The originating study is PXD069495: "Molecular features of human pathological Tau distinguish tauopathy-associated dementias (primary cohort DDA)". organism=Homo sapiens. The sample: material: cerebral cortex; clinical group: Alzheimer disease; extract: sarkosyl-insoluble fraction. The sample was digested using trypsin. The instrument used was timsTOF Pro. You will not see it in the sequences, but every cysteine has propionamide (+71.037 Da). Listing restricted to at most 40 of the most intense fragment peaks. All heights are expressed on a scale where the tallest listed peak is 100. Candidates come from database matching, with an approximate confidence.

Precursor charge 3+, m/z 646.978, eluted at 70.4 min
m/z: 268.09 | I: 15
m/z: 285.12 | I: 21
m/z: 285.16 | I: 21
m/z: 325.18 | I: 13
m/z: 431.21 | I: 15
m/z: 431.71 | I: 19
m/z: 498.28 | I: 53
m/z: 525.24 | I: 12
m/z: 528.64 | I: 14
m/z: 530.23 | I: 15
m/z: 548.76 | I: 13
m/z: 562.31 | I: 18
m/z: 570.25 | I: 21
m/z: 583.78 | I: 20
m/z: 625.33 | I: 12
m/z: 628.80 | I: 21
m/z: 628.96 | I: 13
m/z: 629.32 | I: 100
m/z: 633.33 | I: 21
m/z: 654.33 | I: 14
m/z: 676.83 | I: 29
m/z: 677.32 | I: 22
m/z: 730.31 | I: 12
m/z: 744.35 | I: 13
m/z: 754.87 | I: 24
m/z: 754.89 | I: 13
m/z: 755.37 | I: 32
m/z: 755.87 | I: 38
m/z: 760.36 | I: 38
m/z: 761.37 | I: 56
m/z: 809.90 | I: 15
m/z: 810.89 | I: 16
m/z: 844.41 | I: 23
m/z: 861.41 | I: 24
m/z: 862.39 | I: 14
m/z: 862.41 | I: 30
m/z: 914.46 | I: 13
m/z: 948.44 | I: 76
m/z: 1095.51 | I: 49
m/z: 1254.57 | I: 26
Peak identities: [(285.12, "b3-18"), (285.16, "internal QGV"), (431.21, "y7^2"), (498.28, "y4"), (570.25, "b6-17"), (583.78, "y10^2"), (629.32, "y5"), (676.83, "y12^2"), (754.87, "y14^2"), (755.37, "b8-18"), (760.36, "y6"), (809.90, "y15-18^2"), (844.41, "b9"), (861.41, "y7"), (948.44, "y8"), (1095.51, "y9")]
Putative IDs:
1) SNTQGVVSAFSTMMSVHR: very strong
PTMs: none; Share of listed intensity explained: 55%; Cleavages seen: 9 of 17; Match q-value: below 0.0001; Organism: Homo sapiens; Observed mass: 1937.912 Da